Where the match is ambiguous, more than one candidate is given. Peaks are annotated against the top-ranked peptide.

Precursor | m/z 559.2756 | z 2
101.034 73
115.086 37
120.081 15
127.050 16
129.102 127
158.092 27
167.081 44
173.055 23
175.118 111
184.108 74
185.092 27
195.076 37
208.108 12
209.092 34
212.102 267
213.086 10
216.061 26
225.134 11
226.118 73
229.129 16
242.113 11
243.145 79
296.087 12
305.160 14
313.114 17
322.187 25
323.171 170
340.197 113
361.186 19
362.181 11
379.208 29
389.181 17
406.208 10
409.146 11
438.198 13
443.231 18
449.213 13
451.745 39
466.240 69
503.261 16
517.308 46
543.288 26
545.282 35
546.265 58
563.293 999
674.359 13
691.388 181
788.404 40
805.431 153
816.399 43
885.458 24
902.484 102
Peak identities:
  175.118 y1
  322.187 y2
  379.208 y3
  466.240 y4
  563.293 y5
  691.388 y6
  805.431 y7
  902.484 y8
  451.745 y8++
  101.034 b1
  216.061 b2
  313.114 b3
  158.092 y1-NH3
  305.160 y2-NH3
  362.181 y3-NH3
  449.213 y4-NH3
  545.282 y5-H2O
  546.265 y5-NH3
  674.359 y6-NH3
  788.404 y7-NH3
  885.458 y8-NH3
  443.231 y8-NH3++
  409.146 b4-H2O
  167.081 internal PS-H2O
  184.108 internal PN-CO
  185.092 internal PS
  212.102 internal PN
  213.086 internal DP
  242.113 internal PSG
  243.145 internal NK
  340.197 internal PNK
  389.181 internal PSGF
  120.081 F immonium
Assignment: (+43.01)-GDPNKPSGFR
Estimated confidence: near certain
Chemical formula: C47H72N16O16
Theoretical neutral mass: 1116.5312 Da
Matched intensity: 79%
Stretches of unproven order: none

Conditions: The sample analysed here came from Homo sapiens. Peptides were generated by digestion with trypsin. MS/MS fragmentation: HCD.